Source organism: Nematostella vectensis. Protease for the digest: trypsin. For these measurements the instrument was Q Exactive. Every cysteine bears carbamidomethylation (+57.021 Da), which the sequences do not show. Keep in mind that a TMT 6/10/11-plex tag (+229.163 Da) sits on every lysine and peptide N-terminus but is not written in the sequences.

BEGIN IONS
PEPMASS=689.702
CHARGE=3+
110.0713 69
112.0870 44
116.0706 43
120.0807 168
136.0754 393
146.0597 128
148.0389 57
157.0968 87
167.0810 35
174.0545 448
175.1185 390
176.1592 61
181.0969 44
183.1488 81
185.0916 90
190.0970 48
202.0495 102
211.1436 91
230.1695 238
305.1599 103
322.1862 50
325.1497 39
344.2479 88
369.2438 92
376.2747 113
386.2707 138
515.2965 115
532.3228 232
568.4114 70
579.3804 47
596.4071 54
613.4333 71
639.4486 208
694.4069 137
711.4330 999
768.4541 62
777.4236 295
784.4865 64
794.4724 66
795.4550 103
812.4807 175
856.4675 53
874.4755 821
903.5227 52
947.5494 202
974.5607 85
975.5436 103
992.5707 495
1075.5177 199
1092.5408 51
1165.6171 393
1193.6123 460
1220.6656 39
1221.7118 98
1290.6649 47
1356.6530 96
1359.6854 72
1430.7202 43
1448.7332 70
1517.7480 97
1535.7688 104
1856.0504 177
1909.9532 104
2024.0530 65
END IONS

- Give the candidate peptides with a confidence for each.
  RPLDTYW(+31.99)PSASPLFR
Match confidence: 0.90

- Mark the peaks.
  711.4330 -> b4, 874.4755 -> y8, 1193.6123 -> b7, 1165.6171 -> a7, 136.0754 -> imm(Y), 175.1185 -> y1, 777.4236 -> y7, 230.1695 -> whole tag, 532.3228 -> y4, 947.5494 -> a6, 1075.5177 -> y9-NH3, 812.4807 -> b5, 120.0807 -> imm(F), 386.2707 -> b1, 694.4069 -> b4-NH3, 515.2965 -> y4-NH3, 1535.7688 -> b11, 305.1599 -> y2-NH3, 795.4550 -> b5-NH3, 975.5436 -> b6, 1517.7480 -> b11-H2O, 1356.6530 -> y11, 211.1436 -> internal PL, 185.0916 -> internal PS, 157.0968 -> internal PS-CO, 183.1488 -> internal PL-CO, 1359.6854 -> b9-H2O, 1448.7332 -> b10, 568.4114 -> a3, 794.4724 -> b5-H2O, 784.4865 -> a5, 596.4071 -> b3, 856.4675 -> y8-H2O, 1092.5408 -> y9, 322.1862 -> y2, 1290.6649 -> b8, 579.3804 -> b3-NH3, 112.0870 -> imm(R-NH3), 1430.7202 -> b10-H2O, 167.0810 -> internal PS-H2O

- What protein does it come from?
  Uncharacterized protein (NEMVEDRAFT_v1g177548, A7RGF6), residues 840 to 854.